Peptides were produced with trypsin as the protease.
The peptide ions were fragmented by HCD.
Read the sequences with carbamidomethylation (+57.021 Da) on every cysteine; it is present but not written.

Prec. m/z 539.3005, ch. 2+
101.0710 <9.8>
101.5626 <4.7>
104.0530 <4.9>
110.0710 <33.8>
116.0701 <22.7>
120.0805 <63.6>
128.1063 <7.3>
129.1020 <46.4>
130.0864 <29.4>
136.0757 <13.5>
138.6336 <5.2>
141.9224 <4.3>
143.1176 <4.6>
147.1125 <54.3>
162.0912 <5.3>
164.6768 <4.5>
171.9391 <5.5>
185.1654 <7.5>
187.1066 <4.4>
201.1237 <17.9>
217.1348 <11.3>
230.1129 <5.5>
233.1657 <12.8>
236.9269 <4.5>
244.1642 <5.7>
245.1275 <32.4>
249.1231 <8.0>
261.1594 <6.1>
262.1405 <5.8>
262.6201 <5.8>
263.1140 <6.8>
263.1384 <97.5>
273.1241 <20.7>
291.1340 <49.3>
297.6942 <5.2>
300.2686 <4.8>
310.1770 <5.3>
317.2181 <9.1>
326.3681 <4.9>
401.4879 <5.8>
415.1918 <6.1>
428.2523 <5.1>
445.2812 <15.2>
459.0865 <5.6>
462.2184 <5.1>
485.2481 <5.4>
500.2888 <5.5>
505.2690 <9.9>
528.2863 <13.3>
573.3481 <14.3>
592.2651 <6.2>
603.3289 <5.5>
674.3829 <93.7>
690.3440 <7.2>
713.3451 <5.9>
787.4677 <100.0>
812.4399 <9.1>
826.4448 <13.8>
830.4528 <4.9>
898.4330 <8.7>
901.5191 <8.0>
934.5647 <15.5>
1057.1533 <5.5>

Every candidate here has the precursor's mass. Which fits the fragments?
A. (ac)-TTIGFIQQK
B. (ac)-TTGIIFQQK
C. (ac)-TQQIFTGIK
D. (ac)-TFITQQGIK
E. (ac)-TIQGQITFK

Option: D; peptide: (ac)-TFITQQGIK. Matched b and y fragment ions: 1 for A, 1 for B, 2 for C, 7 for D and 1 for E.

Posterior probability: 99%
Fragment annotation:
101.07: immonium Q
116.07: a1
120.08: immonium F
129.10: y1-18
130.09: y1-17
147.11: y1
230.11: int TQ
233.17: int FI-28
261.16: int FI
263.14: a2
273.12: b2-18
291.13: b2
317.22: y3
415.19: int TQQG
428.25: y4-17
445.28: y4
505.27: b4
674.38: y6
787.47: y7